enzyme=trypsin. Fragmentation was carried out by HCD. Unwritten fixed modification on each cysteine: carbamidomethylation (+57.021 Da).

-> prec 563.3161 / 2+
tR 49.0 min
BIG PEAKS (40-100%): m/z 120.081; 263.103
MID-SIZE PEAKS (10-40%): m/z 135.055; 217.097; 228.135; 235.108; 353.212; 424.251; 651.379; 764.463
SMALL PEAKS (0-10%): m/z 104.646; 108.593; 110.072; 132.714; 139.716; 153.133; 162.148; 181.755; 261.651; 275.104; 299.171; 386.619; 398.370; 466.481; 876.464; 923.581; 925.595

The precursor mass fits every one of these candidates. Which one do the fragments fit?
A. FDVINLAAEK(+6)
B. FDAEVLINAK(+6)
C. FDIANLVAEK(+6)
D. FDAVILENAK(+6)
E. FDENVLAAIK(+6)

Answer: A

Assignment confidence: almost certain
Peaks accounted for:
y1 153.133
y3 353.212
y4 424.251
y6 651.379
y7 764.463
b2 263.103
a2 235.108
IN internal 228.135
NLA internal 299.171
F immonium 120.081